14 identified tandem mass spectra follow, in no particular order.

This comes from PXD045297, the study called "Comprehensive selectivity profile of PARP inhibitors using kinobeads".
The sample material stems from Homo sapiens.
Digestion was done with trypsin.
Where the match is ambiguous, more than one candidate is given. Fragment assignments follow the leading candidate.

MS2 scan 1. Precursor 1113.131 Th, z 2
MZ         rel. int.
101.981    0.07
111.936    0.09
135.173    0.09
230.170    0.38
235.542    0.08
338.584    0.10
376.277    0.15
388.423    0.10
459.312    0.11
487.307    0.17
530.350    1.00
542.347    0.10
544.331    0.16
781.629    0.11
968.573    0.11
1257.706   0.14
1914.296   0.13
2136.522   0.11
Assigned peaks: y1 +K(+229.16) 376.277; y3 +PG 530.350; y8 968.573; b3 +(+229.16)-GSL 487.307; b4 +G 544.331; a3 459.312; cleaved tag 230.170
What it could be:
1. (+229.16)-GSLGPTLTTEAPAAAQPGK(+229.16) (90%)
Modified residues: a TMT 6/10/11-plex tag on the N-terminus and a TMT 6/10/11-plex tag on K19
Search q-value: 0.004
From protein: Myosin light chain kinase 3 (MYLK3, Q32MK0)
Residues: 354-372
Residues the ladder does not order: G1-L3, P5-A11, P12-Q16, P17-G18

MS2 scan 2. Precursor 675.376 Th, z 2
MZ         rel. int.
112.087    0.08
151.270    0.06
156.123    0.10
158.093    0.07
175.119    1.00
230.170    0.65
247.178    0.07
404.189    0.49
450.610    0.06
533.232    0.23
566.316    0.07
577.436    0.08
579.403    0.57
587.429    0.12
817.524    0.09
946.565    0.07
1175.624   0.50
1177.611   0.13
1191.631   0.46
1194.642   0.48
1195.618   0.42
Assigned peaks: y1 +R 175.119; y4 +GGD 404.189; y5 +E 533.232; b1 +(+229.16)-K(+229.16) 587.429; b3 +TE 817.524; b4 +E 946.565; b7 +GGD 1175.624; y1-17 158.093; immonium R-17 112.087; cleaved tag 230.170
What it could be:
1. (+229.16)-K(+229.16)TEEGGDR (95%)
Modified residues: a TMT 6/10/11-plex tag on the N-terminus and a TMT 6/10/11-plex tag on K1
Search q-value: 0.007
From protein: MAP/microtubule affinity-regulating kinase 4 (MARK4, Q96L34)
Residues: 370-377
Residues the ladder does not order: T2-E3, G5-D7

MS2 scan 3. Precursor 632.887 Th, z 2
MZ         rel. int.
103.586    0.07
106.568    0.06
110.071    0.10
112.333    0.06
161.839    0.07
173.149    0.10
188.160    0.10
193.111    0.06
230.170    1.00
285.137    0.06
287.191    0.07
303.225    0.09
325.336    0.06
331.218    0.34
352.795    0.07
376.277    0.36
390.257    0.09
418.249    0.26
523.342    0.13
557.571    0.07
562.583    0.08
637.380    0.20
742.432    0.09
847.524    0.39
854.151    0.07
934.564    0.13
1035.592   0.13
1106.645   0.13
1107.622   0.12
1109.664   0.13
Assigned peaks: y1 +K(+229.16) 376.277; y2 +F 523.342; y3 +N 637.380; y5 +PL 847.524; y6 +S 934.564; b1 +(+229.16)-T 331.218; b2 +S 418.249; b5 +PLN 742.432; a1 303.225; a2 390.257; cleaved tag 230.170
What it could be:
1. (+229.16)-TSPLNFK(+229.16) (95%)
Modified residues: a TMT 6/10/11-plex tag on the N-terminus and a TMT 6/10/11-plex tag on K7
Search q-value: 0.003
From protein: Tyrosine-protein kinase BTK (BTK, Q06187)
Residues: 20-26
Residues the ladder does not order: P3-L4

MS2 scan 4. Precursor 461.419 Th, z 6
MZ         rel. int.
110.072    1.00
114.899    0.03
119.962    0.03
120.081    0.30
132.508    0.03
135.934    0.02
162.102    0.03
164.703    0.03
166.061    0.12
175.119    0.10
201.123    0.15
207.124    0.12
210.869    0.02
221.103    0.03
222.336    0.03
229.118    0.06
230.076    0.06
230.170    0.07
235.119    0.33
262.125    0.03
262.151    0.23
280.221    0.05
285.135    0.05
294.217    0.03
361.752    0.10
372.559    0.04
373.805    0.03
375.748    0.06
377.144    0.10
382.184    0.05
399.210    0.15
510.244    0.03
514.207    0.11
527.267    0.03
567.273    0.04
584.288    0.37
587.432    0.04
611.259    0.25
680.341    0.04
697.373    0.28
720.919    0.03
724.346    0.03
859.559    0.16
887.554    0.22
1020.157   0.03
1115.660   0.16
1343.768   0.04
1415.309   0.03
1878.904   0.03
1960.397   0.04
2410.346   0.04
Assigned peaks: y1 +R 175.119; y2 +S 262.151; y3 +H 399.210; y4 +Q 527.267; y5 +G 584.288; y6 +L 697.373; b1 +(+229.16)-K(+229.16) 587.432; b1^2+ 294.217; b2^2+ +Y 375.748; b3 +H 887.554; b5 +ID 1115.660; b5^3+ 372.559; b7 +LD 1343.768; b8^2+ +P 720.919; y3-17 382.184; y4-17 510.244; y6-17 680.341; a3 859.559; int ID-28 201.123; int PH-28 207.124; int ID 229.118; int ND 230.076; int PH 235.119; int HF 285.135; int FND 377.144; int HFND 514.207; int PHFND 611.259; int PHFNDI 724.346; immonium H 110.072; immonium F 120.081; cleaved tag 230.170
What it could be:
1. (+229.16)-K(+229.16)YHIDLDPHFNDILGQHSR (99%)
Modified residues: a TMT 6/10/11-plex tag on the N-terminus and a TMT 6/10/11-plex tag on K1
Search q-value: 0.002
From protein: Casein kinase II subunit alpha' (CSNK2A2, P19784)
Residues: 261-279
Residues the ladder does not order: I4-D5, L6-D7, H9-I13

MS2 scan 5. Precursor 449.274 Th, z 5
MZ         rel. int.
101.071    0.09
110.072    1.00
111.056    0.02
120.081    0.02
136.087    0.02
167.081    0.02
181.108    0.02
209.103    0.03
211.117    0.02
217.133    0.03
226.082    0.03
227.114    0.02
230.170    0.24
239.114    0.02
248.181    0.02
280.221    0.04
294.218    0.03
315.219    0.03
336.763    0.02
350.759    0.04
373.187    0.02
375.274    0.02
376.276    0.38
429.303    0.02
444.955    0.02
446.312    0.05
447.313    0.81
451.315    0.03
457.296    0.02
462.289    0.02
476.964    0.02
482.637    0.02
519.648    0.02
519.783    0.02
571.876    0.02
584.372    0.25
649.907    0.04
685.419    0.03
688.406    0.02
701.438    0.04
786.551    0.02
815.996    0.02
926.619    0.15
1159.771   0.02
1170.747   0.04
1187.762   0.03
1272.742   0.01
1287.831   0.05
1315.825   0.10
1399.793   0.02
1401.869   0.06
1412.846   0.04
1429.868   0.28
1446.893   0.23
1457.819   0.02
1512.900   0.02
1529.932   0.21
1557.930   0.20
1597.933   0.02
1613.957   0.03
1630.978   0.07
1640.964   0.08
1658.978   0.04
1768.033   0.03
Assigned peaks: y1 +K(+229.16) 376.276; y2 +A 447.313; y3 +H 584.372; y4 +T 685.419; b1^2+ +(+229.16)-K(+229.16) 294.218; b2^2+ +L 350.759; b4^3+ +SR 315.219; b6 +PF 1187.762; b7 +Q 1315.825; b8 +N 1429.868; b9 +Q 1557.930; b10 +T 1658.978; y2-18 429.303; y7-17^2+ 519.783; b4-17 926.619; b6-17 1170.747; b7-17^2+ 649.907; b8-17 1412.846; b10-18 1640.964; a6 1159.771; a7 1287.831; a8 1401.869; a9 1529.932; a10 1630.978; int HA-28 181.108; int HA 209.103; int TH-28 211.117; int TH 239.114; int PFQ 373.187; immonium Q 101.071; immonium H 110.072; immonium F 120.081; cleaved tag 230.170
What it could be:
1. (+229.16)-K(+229.16)LSRPFQNQTHAK(+229.16) (99%)
Modified residues: a TMT 6/10/11-plex tag on the N-terminus, a TMT 6/10/11-plex tag on K1 and a TMT 6/10/11-plex tag on K13
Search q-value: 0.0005
Residues the ladder does not order: S3-R4, P5-F6

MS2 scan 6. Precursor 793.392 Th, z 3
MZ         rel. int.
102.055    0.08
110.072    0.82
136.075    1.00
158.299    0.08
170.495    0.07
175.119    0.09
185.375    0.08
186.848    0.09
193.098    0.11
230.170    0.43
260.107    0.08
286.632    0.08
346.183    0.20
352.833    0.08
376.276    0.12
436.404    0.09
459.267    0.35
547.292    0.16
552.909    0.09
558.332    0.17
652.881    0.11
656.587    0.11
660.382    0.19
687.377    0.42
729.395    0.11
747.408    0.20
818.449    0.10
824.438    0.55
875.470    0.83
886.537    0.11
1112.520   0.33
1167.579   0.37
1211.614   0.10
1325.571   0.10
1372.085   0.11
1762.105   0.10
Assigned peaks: y1 +R 175.119; y4 +GGG 346.183; y5 +L 459.267; y6 +V 558.332; y7 +E 687.377; y8 +H 824.438; y10 +C(+57.02)Q 1112.520; y11 +V 1211.614; b3 +(+229.16)-ETS 547.292; b4 +I 660.382; b5 +S 747.408; b6 +A 818.449; b7 +G 875.470; b9 +YE 1167.579; b5-18 729.395; int VC(+57.02) 260.107; immonium E 102.055; immonium H 110.072; immonium Y 136.075; cleaved tag 230.170
What it could be:
1. (+229.16)-ETSISAGYEVC(+57.02)QHEVLGGGR (99%)
Modified residues: a TMT 6/10/11-plex tag on the N-terminus and carbamidomethylation on C11
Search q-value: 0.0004
From protein: Myosin light chain kinase 3 (MYLK3, Q32MK0)
Residues: 506-525
Residues the ladder does not order: E1-S3, Y8-E9, C11-Q12

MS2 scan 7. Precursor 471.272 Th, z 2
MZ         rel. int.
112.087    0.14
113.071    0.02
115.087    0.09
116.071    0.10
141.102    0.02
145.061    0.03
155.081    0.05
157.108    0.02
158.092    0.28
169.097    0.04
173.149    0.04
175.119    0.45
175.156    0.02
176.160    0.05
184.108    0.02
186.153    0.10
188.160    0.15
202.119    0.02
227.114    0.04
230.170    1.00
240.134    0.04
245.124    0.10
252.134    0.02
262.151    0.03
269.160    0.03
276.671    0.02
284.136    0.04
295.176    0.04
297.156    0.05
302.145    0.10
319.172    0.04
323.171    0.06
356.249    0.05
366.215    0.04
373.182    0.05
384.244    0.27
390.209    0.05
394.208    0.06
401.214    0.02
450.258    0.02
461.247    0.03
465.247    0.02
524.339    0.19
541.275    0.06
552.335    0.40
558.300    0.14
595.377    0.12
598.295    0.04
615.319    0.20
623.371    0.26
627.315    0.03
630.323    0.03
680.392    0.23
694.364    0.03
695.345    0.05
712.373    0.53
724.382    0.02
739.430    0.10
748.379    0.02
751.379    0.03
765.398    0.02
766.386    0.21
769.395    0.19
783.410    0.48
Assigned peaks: y1 +R 175.119; y2 +S 262.151; y3 +G 319.172; y4 +A 390.209; y5 +A 461.247; y6 +P 558.300; y7 +G 615.319; b2 +(+229.16)-PG 384.244; b4 +PA 552.335; b5 +A 623.371; b6 +G 680.392; y1-18 157.108; y1-17 158.092; y2-17 245.124; y3-17 302.145; y4-17 373.182; y6-17 541.275; y7-17 598.295; a2 356.249; a4 524.339; a5 595.377; int PAA 240.134; int GPAA 297.156; immonium R-17 112.087; cleaved tag 230.170
What it could be:
1. (+229.16)-PGPAAGSR (99%)
Modified residues: a TMT 6/10/11-plex tag on the N-terminus
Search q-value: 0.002
From protein: Casein kinase II subunit alpha' (CSNK2A2, P19784)
Residues: 2-9
Residues the ladder does not order: none

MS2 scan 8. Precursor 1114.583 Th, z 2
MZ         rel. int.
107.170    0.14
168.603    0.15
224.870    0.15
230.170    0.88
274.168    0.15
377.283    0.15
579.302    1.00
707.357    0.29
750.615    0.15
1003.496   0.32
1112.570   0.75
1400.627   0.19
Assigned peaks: y8 1112.570; b3 +(+229.16)-FSD 579.302; b4 +Q 707.357; b8 1003.496; cleaved tag 230.170
What it could be:
1. (+229.16)-FSDQAGPAIPTSNSYSK(+229.16) (90%)
Modified residues: a TMT 6/10/11-plex tag on the N-terminus and a TMT 6/10/11-plex tag on K17
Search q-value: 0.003
From protein: Isoform 13 of Serine/threonine-protein kinase MARK2 (MARK2, Q7KZI7-13)
Residues: 375-391
Residues the ladder does not order: F1-D3, A5-A8, P10-K17

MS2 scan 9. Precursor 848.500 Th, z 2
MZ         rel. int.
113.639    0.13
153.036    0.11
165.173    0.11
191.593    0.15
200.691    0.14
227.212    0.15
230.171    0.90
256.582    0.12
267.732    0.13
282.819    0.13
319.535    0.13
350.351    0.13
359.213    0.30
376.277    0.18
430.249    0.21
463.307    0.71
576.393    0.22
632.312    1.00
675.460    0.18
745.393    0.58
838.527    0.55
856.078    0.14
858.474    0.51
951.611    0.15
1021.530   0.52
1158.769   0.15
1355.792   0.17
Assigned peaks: y1 +K(+229.16) 376.277; y2 +S 463.307; y3 +I 576.393; y4 +V 675.460; y5 +Y 838.527; y6 +L 951.611; b1 +(+229.16)-E 359.213; b2 +A 430.249; b4 +SD 632.312; b5 +I 745.393; b6 +L 858.474; b7 +Y 1021.530; cleaved tag 230.171
What it could be:
1. (+229.16)-EASDILYVISK(+229.16) (99%)
Modified residues: a TMT 6/10/11-plex tag on the N-terminus and a TMT 6/10/11-plex tag on K11
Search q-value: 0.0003
From protein: Ribosomal protein S6 kinase alpha-6 (RPS6KA6, Q9UK32)
Residues: 519-529
Residues the ladder does not order: S3-D4

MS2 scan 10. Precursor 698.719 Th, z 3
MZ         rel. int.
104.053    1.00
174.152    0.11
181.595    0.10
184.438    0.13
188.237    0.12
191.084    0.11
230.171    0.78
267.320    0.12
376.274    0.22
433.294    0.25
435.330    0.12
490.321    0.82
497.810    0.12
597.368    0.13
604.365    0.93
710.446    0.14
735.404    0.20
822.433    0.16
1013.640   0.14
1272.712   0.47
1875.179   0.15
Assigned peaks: y1 +K(+229.16) 376.274; y2 +G 433.294; y3 +G 490.321; y4 +N 604.365; y5 +M 735.404; y6 +S 822.433; b9 1272.712; b4-17 710.446; b7-18^2+ 497.810; immonium M 104.053; cleaved tag 230.171
What it could be:
1. (+229.16)-DRLLLATMESMNGGK(+229.16) (90%)
Modified residues: a TMT 6/10/11-plex tag on the N-terminus and a TMT 6/10/11-plex tag on K15
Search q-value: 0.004
From protein: Aldehyde dehydrogenase 1A1 (ALDH1A1, P00352)
Residues: 99-113
Residues the ladder does not order: D1-E9

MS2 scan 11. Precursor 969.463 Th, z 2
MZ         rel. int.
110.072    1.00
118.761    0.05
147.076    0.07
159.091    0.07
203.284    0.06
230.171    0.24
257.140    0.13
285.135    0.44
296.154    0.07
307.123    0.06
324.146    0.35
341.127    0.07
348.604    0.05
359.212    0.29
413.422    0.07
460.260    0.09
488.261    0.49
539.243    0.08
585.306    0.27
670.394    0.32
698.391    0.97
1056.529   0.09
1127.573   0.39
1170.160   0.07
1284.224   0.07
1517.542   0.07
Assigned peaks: y1 +Q 147.076; b1 +(+229.16)-E 359.212; b2 +E 488.261; b3 +P 585.306; b4 +I 698.391; b7 +PC(+57.02)T 1056.529; b8 +A 1127.573; a2 460.260; a4 670.394; int HF-28 257.140; int HF 285.135; int HW 324.146; immonium H 110.072; immonium W 159.091; cleaved tag 230.171
What it could be:
1. (+229.16)-EEPIPC(+57.02)TAHWHFGQ (99%)
Modified residues: a TMT 6/10/11-plex tag on the N-terminus and carbamidomethylation on C6
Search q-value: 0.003
From protein: Ribosyldihydronicotinamide dehydrogenase [quinone] (NQO2, P16083)
Residues: 218-231
Residues the ladder does not order: P5-T7, H9-G13

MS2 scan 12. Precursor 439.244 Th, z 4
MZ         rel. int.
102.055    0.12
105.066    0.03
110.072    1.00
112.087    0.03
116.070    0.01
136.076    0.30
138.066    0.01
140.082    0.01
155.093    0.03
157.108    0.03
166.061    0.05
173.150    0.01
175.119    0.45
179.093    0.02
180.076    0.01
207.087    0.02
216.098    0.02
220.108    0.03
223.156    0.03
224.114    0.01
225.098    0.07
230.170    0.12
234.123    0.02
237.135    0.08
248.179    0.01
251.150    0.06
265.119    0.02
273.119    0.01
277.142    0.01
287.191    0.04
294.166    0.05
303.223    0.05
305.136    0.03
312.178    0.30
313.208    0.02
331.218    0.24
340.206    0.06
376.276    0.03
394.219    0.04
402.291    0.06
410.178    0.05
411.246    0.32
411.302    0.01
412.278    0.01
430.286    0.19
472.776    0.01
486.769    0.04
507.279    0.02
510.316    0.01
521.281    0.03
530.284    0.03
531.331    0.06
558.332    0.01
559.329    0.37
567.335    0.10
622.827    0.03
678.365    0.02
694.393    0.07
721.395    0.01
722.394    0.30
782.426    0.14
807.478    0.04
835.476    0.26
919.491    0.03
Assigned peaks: y1 +R 175.119; y2 +H 312.178; y3 +V 411.246; y4 +V 510.316; y5 +G 567.335; y7 +SQ 782.426; y8 +H 919.491; b1 +(+229.16)-T 331.218; b2 +V 430.286; b3 +E 559.329; b4 +Y 722.394; b5 +L 835.476; b6^2+ +H 486.769; b7^2+ +S 530.284; b9^2+ +QG 622.827; y1-18 157.108; y2-18 294.166; y3-17 394.219; y6-17 678.365; b2-18 412.278; b7-18^2+ 521.281; a1 303.223; a2 402.291; a3 531.331; a4 694.393; a5 807.478; int HS-18 207.087; int SQ 216.098; int LH-28 223.156; int HS 225.098; int VH 237.135; int LH 251.150; int SQG 273.119; int HSQG 410.178; immonium E 102.055; immonium H 110.072; immonium R-17 112.087; immonium Y 136.076; cleaved tag 230.170
What it could be:
1. (+229.16)-TVEYLHSQGVVHR (99%)
Modified residues: a TMT 6/10/11-plex tag on the N-terminus
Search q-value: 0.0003
From protein: Ribosomal protein S6 kinase alpha-1 (RPS6KA1, Q15418)
Residues: 522-534
Residues the ladder does not order: none

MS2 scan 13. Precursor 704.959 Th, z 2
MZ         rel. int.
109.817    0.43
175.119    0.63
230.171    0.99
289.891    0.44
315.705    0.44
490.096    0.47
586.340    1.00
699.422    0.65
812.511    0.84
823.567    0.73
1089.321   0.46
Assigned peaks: y1 +R 175.119; y7 823.567; b3 +(+229.16)-IQD 586.340; b4 +L 699.422; b5 +I 812.511; cleaved tag 230.171
What it could be:
1. (+229.16)-IQDLIPVLLR (90%)
Modified residues: a TMT 6/10/11-plex tag on the N-terminus
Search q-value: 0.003
From protein: Atypical kinase COQ8B, mitochondrial (COQ8B, Q96D53)
Residues: 466-475
Residues the ladder does not order: I1-D3, P6-L9

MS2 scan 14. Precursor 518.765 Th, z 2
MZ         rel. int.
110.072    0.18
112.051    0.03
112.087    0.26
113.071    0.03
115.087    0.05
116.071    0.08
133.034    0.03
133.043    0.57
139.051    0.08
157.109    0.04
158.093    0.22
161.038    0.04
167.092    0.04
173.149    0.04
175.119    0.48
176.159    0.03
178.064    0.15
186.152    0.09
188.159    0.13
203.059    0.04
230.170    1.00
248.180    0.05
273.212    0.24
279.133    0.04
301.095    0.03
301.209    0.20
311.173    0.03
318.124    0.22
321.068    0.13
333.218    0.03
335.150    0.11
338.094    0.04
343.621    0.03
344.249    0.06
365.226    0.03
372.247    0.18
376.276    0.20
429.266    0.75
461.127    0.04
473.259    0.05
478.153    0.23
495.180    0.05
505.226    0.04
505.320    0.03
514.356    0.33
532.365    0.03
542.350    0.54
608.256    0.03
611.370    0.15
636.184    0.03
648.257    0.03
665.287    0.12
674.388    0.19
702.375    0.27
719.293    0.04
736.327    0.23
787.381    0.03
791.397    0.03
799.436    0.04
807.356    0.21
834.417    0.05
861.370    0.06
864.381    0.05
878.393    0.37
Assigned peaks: y1 +R 175.119; y2 +C(+57.02) 335.150; y3 +C(+57.02) 495.180; y5 +GL 665.287; y6 +A 736.327; b1 +(+229.16)-A 301.209; b2 +A 372.247; b3 +G 429.266; b4 +L 542.350; b5 +C(+57.02) 702.375; y1-18 157.109; y1-17 158.093; y2-17 318.124; y3-17 478.153; y5-17 648.257; y6-17 719.293; a1 273.212; a2 344.249; a4 514.356; a5 674.388; int C(+57.02)C(+57.02) 321.068; immonium R-17 112.087; immonium C(cam) 133.043; cleaved tag 230.170
What it could be:
1. (+229.16)-AAGLC(+57.02)C(+57.02)R (98%)
Modified residues: a TMT 6/10/11-plex tag on the N-terminus, carbamidomethylation on C5 and carbamidomethylation on C6
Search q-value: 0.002
From protein: Tyrosine-protein kinase Fyn (FYN, P06241)
Residues: 235-241
Residues the ladder does not order: none